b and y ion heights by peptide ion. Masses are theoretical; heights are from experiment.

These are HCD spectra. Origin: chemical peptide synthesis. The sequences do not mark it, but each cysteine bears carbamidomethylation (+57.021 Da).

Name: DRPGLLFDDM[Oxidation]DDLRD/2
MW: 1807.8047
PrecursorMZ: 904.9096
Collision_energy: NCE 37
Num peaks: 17
272.135 21 b2
290.146 5 y2
403.230 100 y3
426.210 1 b4
518.257 18 y4
539.294 4 b5
633.284 3 y5
652.378 5 b6
780.319 2 y6
799.446 8 b7
838.391 2 b14++
847.396 1 y14++
895.346 2 y7
914.473 21 b8
1029.500 17 b9
1291.562 1 b11
1406.589 3 b12

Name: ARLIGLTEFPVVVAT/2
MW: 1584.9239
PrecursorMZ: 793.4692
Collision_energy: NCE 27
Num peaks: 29
120.066 12 y1
191.103 38 y2
228.146 3 b2
290.171 21 y3
341.230 4 b3
363.237 1 b7++
389.239 9 y4
427.758 7 b8++
454.314 11 b4
488.308 1 y5
501.293 38 b9++
511.335 3 b5
549.819 100 b10++
585.361 43 y6
599.353 98 b11++
624.419 18 b6
648.887 99 b12++
698.422 30 b13++
725.467 6 b7
732.429 3 y7
733.940 7 b14++
854.509 21 b8
962.519 1 y9
1001.578 63 b9
1098.631 1 b10
1197.699 51 b11
1296.767 60 b12
1395.836 19 b13
1466.873 1 b14

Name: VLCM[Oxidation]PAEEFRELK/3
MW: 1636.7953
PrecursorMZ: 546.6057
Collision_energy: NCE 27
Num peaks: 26
147.113 3 y1
213.160 18 b2
260.197 7 y2
346.708 2 y5++
373.190 5 b3
389.239 1 y3
411.229 1 y6++
475.751 1 y7++
511.269 1 y8++
520.226 2 b4
545.341 1 y4
559.796 32 y9++
617.279 1 b5
625.289 1 b10++
633.313 22 y10++
689.810 1 b11++
692.409 2 y5
713.329 100 y11++
769.871 26 y12++
817.358 1 b7
821.452 2 y6
946.401 1 b8
950.494 2 y7
1021.531 1 y8
1118.584 11 y9
1265.620 1 y10

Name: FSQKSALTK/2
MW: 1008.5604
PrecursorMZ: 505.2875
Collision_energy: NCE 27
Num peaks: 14
147.113 38 y1
235.108 19 b2
248.160 26 y2
363.166 4 b3
388.237 22 y7++
431.753 100 y8++
491.261 4 b4
519.314 40 y5
647.409 37 y6
649.330 9 b6
762.414 18 b7
775.467 39 y7
862.499 24 y8
863.462 18 b8

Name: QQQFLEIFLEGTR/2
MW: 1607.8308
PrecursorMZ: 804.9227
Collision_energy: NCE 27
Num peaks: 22
175.119 6 y1
257.124 48 b2
276.167 4 y2
333.188 41 y3
385.183 18 b3
462.231 31 y4
532.251 8 b4
575.315 38 y5
612.835 1 y10++
645.336 5 b5
676.864 3 y11++
722.383 90 y6
740.893 2 y12++
774.378 5 b6
835.467 73 y7
887.462 3 b7
964.510 100 y8
1034.531 2 b8
1077.594 69 y9
1224.662 52 y10
1352.721 48 y11
1480.779 2 y12

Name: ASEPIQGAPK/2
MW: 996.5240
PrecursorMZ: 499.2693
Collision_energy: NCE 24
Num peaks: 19
147.113 1 y1
159.076 15 b2
244.166 12 y2
288.119 7 b3
307.187 1 y6++
315.203 2 y3
355.713 58 y7++
372.224 13 y4
385.172 1 b4
420.235 8 y8++
463.751 3 y9++
498.256 1 b5
500.283 11 y5
613.367 5 y6
626.314 1 b6
710.420 100 y7
754.373 2 b8
839.462 12 y8
926.494 2 y9

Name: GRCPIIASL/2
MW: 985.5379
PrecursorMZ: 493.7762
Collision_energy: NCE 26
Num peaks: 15
132.102 31 y1
214.130 2 b2
219.134 80 y2
290.171 13 y3
292.652 7 b5++
349.194 13 b6++
374.160 4 b3
384.713 20 b7++
403.255 3 y4
428.229 11 b8++
584.297 39 b5
697.381 77 b6
768.419 100 b7
773.423 1 y7
855.451 31 b8

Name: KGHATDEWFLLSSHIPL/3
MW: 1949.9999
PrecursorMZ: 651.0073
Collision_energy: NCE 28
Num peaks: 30
132.102 9 y1
186.124 1 b2
229.155 100 y2
305.651 1 b6++
323.183 2 b3
342.239 6 y3
370.172 2 b7++
383.727 7 y7++
394.220 3 b4
440.269 5 y8++
463.212 33 b8++
479.298 3 y4
495.267 1 b5
513.803 1 y9++
536.746 69 b9++
566.330 7 y5
593.288 54 b10++
610.294 4 b6
649.830 14 b11++
653.362 25 y6
693.346 3 b12++
739.337 14 b7
766.446 27 y7
805.392 30 b14++
861.934 32 b15++
879.530 14 y8
925.416 28 b8
1026.598 4 y9
1072.485 26 b9
1185.569 11 b10